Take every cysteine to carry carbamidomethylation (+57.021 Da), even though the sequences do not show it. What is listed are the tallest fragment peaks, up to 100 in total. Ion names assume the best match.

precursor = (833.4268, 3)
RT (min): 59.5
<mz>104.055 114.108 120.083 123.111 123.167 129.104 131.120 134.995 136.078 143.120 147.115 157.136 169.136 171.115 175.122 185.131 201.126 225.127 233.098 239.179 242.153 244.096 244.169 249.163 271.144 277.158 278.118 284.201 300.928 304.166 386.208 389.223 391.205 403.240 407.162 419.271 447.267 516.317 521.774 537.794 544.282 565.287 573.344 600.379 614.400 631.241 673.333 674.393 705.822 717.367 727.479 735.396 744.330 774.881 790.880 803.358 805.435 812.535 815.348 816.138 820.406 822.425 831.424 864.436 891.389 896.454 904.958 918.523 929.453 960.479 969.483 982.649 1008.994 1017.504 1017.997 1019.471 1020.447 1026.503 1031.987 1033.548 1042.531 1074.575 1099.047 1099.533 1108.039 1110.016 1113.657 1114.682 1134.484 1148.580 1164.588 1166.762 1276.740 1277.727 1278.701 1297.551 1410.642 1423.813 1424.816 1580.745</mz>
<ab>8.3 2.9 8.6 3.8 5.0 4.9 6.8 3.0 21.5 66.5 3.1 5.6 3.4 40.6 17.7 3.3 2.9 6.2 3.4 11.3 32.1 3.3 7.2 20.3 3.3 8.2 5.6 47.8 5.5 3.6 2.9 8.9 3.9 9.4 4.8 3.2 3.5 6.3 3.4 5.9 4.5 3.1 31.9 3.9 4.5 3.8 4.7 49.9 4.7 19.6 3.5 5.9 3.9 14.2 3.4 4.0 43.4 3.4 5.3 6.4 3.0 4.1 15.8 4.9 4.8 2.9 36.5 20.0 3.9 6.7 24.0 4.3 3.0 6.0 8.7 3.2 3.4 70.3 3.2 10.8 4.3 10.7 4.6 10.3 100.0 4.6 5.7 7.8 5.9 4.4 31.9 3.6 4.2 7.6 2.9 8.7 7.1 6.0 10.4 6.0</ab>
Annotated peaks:
104.055  imm. M
120.083  imm. F
136.078  imm. Y
143.120  a2
171.115  b2
175.122  y1
233.098  internal MT
244.096  internal NE
249.163  internal IY-CO
277.158  internal IY
278.118  internal YN
284.201  b3
304.166  y2
386.208  y3-NH3
391.205  internal IYN
403.240  y3
407.162  internal YNE
419.271  a4
447.267  b4
516.317  y4
544.282  b5-NH3
573.344  y5
673.333  b6-NH3
674.393  y6
717.367  y12²⁺
774.881  y13²⁺
790.880  b13²⁺
805.435  y7
820.406  b7-NH3
822.425  y14-H2O²⁺
831.424  y14²⁺
896.454  y15-NH3²⁺
904.958  y15²⁺
918.523  y8
960.479  y16-H2O²⁺
969.483  y16²⁺
1017.504  y17-H2O²⁺
1017.997  y17-NH3²⁺
1026.503  y17²⁺
1033.548  y9
1099.533  y18-NH3²⁺
1108.039  y18²⁺
1148.580  y10
1164.588  y19²⁺
1580.745  b13
Proposed peptide: GIIYNEFIDREDDIMTGIVER, almost certain
Modifications: none
Matched intensity: 73%
Backbone bonds with an ion: 18 of 20
Source protein: Transcription termination/antitermination protein NusA (nusA, A0A1D2LU93)
Location: 124-144
Order taken from the database: G1-I2, R10-E11
Probably co-isolated: IQFYGTEVIGVTLPK [z=2] - y1 147.115, b2 242.153, y2 244.169, b3 389.223, y6 614.400, y7 727.479, y12 1276.740, y13 1423.813

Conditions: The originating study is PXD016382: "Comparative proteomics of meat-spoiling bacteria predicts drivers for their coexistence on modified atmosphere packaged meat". Conditions of this sample: material: bacterial cells; medium: meat simulation medium; time: exponential growth phase. Enzyme used for proteolysis: trypsin. Spectra were acquired by HCD fragmentation; the instrument was Q Exactive HF-X.